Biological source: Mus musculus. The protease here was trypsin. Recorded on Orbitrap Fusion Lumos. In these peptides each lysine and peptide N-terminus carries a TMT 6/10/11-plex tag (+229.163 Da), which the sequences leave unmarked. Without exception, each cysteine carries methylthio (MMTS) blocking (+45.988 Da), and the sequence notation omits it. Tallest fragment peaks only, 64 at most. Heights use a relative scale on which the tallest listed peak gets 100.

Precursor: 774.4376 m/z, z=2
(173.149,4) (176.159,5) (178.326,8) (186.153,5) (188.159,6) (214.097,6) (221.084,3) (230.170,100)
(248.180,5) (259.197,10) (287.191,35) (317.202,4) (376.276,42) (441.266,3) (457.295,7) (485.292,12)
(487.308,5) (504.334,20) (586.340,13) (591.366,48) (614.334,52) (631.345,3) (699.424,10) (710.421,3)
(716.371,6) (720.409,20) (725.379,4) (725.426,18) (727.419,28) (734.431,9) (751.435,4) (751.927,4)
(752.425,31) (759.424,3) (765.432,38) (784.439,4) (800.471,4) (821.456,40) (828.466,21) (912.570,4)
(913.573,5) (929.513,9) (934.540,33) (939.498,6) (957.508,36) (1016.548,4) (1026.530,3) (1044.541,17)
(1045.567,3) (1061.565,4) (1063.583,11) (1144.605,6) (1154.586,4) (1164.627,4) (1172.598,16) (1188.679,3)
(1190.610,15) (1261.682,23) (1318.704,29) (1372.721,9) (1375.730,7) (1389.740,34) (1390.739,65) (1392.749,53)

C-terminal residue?
Lysine, symbol K.

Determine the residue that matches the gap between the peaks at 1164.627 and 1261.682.
The residue mass of proline (P) is 97.053, which matches the gap of 97.055.

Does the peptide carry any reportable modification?
No modification to report.

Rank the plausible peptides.
GPTELTESQK [confident]

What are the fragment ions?
230.170 [whole tag] | 259.197 [a1] | 287.191 [b1] | 376.276 [y1] | 457.295 [a3] | 485.292 [b3] | 487.308 [y2-17] | 504.334 [y2] | 586.340 [a4] | 591.366 [y3] | 614.334 [b4] | 631.345 [y9^2] | 699.424 [a5] | 720.409 [y4] | 727.419 [b5] | 765.432 [prec-18^2] | 800.471 [a6] | 821.456 [y5] | 828.466 [b6] | 929.513 [a7] | 934.540 [y6] | 939.498 [b7-18] | 957.508 [b7] | 1016.548 [a8] | 1026.530 [b8-18] | 1044.541 [b8] | 1045.567 [y7-18] | 1063.583 [y7] | 1144.605 [a9] | 1154.586 [b9-18] | 1164.627 [y8] | 1172.598 [b9] | 1261.682 [y9]

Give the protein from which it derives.
Titin (Ttn, A2ASS6), residues 9757 to 9766.

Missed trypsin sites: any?
It has none.

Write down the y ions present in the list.
y1, y2, y3, y4, y5, y6, y7, y8 and y9.

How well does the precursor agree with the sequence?
The mass error is -0.1 ppm, as the calculated m/z is 774.4377.